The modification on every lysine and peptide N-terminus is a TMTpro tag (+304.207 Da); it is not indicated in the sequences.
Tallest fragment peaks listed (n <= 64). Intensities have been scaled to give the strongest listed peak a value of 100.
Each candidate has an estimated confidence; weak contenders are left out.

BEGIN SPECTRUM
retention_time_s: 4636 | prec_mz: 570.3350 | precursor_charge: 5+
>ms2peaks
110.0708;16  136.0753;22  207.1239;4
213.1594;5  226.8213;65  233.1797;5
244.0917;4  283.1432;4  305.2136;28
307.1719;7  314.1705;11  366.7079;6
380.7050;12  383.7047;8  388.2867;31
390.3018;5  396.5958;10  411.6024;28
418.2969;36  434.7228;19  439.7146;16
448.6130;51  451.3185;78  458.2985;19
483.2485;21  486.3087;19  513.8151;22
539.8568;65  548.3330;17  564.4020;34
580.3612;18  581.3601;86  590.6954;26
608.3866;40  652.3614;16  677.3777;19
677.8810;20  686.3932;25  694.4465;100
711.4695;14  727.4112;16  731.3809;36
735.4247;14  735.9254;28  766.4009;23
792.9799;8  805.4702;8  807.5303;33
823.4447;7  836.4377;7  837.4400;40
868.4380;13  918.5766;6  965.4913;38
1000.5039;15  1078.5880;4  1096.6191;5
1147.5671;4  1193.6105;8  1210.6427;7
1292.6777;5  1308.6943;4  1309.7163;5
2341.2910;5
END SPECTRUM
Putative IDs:
  ILKDHQIVVDIPHGEAWLR | firm
Matched intensity: 32%
Neutral mass: 2846.639 Da
Ion assignments:
H immonium	110.0708
cleaved tag	305.2136
internal-VVD	314.1705
a1+	390.3018
b1+	418.2969
y7++	434.7228
b6+++	448.6130
y8++	483.2485
b7+++	486.3087
b4++	539.8568
b10+++	590.6954
b5++	608.3866
y6+	731.3809
y7+	868.4380
y8+	965.4913
y10+	1193.6105
y11+	1292.6777
Likely co-fragmented peptide: FAENAYFIK/3 at m/z 570.99, with y1+ 451.3185, y2+ 564.4020, b3+ 652.3614, y3+ 711.4695, b4+ 766.4009, b5+ 837.4400, b6+ 1000.5039, b7+ 1147.5671

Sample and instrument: The protein sample was treated with trypsin for digestion. The experiment used Orbitrap Fusion Lumos as its mass spectrometer.